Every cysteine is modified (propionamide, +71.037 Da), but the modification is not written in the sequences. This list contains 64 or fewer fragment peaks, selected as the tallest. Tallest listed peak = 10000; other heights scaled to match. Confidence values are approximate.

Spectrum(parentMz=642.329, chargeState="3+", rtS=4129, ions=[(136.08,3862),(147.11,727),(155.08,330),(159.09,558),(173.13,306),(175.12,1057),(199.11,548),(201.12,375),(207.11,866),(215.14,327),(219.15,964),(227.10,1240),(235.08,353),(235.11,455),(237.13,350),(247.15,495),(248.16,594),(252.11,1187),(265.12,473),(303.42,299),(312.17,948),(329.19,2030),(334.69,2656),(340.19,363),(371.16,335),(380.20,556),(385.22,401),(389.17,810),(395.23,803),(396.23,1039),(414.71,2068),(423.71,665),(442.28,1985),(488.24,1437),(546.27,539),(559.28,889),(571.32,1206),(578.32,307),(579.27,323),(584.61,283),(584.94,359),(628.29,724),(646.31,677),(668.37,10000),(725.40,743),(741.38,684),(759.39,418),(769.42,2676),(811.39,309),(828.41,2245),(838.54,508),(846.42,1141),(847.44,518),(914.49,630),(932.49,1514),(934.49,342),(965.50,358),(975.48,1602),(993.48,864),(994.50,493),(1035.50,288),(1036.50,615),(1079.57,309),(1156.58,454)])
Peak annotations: y6 = 668.37; imm. Y = 136.08; y7 = 769.42; y6++ = 334.69; b8-H2O = 828.41; b8-H2O++ = 414.71; y3 = 329.19; y4 = 442.28; b9-H2O = 975.48; y8 = 932.49; b4 = 488.24; int. PE = 227.10; y5 = 571.32; b2 = 252.11; b8 = 846.42; y1 = 175.12; y3-NH3 = 312.17; b5 = 559.28; int. SF-CO = 207.11; b9 = 993.48; b3 = 389.17; b6-H2O = 628.29; b7-H2O = 741.38; b6 = 646.31; b8++ = 423.71; y8-H2O = 914.49; b7++ = 380.20; int. TP = 199.11; b15++ = 847.44; int. YT = 265.12; int. SF = 235.11; b7 = 759.39; y7++ = 385.22; int. SL = 201.12; int. PEI = 340.19; a9 = 965.50; b2-NH3 = 235.08; int. YT-CO = 237.13; b3-H2O = 371.16; int. PG = 155.08; y9 = 1079.57; int. SL-CO = 173.13
Candidates:
  NHHVASLSFYTPEIPGR: 99%
Chemical formula: C87H129N25O25
Explained intensity: 82%
Bond coverage: 15 of 16
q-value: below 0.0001
Protein's organism: Homo sapiens
Observed mass: 1923.965 Da

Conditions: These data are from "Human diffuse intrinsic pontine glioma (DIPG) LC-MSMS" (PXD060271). The sample under study is from Homo sapiens. The protease here was trypsin. Tandem mass spectra were obtained on Q Exactive HF by means of HCD fragmentation.